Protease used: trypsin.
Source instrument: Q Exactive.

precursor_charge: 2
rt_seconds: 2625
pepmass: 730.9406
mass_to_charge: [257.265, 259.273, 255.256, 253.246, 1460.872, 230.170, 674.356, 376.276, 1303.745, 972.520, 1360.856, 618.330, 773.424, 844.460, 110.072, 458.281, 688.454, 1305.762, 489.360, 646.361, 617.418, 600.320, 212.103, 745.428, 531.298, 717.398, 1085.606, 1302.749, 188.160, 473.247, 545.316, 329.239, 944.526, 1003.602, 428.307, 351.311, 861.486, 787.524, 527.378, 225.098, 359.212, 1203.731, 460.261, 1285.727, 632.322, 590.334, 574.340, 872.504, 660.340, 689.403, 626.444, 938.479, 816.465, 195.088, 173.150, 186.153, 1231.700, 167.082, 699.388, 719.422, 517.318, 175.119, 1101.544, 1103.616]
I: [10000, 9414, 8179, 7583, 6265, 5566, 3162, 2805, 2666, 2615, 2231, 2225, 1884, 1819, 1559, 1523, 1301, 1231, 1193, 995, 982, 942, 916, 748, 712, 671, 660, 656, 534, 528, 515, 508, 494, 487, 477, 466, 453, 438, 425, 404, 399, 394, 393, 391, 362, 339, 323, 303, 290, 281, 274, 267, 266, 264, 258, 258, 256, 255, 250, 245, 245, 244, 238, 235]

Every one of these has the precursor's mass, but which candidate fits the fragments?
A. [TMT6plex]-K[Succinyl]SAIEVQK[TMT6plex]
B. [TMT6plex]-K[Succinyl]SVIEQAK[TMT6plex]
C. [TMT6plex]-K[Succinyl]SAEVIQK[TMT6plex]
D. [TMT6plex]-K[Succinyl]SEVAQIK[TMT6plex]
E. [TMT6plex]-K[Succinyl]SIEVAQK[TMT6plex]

Choose D, [TMT6plex]-K[Succinyl]SEVAQIK[TMT6plex].

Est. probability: 90%
Peak annotations:
  230.17 intact tag
  376.28 y1+
  458.28 b1+
  489.36 y2+
  517.32 a2+
  545.32 b2+
  617.42 y3+
  646.36 a3+
  674.36 b3+
  688.45 y4+
  745.43 a4+
  773.42 b4+
  787.52 y5+
  816.47 a5+
  844.46 b5+
  944.53 a6+
  972.52 b6+
  1003.60 y7+
  1085.61 b7+
  1460.87 p+